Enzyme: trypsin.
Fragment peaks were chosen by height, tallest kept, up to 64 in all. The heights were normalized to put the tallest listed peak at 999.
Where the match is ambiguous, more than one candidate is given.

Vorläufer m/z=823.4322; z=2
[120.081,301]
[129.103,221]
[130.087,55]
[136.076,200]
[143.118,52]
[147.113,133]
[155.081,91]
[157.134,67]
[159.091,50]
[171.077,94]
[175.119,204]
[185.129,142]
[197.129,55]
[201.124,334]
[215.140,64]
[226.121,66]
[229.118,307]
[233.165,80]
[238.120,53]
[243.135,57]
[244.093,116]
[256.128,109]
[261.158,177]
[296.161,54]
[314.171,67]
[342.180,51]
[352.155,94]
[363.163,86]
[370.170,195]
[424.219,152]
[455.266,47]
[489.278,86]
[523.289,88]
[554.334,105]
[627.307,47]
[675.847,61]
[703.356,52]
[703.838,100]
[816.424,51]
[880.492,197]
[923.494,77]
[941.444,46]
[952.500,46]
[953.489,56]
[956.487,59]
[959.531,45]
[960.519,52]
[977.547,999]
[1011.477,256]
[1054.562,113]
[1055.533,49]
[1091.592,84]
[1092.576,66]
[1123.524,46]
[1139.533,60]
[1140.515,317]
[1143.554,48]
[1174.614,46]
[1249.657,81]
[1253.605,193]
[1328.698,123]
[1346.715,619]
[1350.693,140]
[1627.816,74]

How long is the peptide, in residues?
15 residues in total.

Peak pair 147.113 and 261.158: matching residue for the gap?
The observed gap, 114.045, agrees with the residue mass of asparagine (N), 114.043.

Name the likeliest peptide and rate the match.
1. DLAPGTNPPFLVYNK, probability 99%

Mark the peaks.
977.547 -> y8, 1346.715 -> y12, 201.124 -> a2, 229.118 -> b2, 120.081 -> F immonium, 129.103 -> y1-H2O, 136.076 -> Y immonium, 880.492 -> y7, 370.170 -> int. PGTN, 261.158 -> y2, 424.219 -> y3, 185.129 -> int. LA, 147.113 -> y1, 1328.698 -> y12-H2O, 256.128 -> int. PGT, 554.334 -> int. PPFLV, 155.081 -> int. PG, 523.289 -> y4, 489.278 -> y8^2+, 1091.592 -> y9, 1249.657 -> y11, 157.134 -> int. LA-CO, 226.121 -> int. APG, 130.087 -> y1-NH3, 238.120 -> int. PGT-H2O, 960.519 -> y8-NH3, 342.180 -> int. PPF, 455.266 -> int. PPFL

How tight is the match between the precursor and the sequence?
The theoretical value, m/z 823.4329, yields a relative error of -0.8 ppm.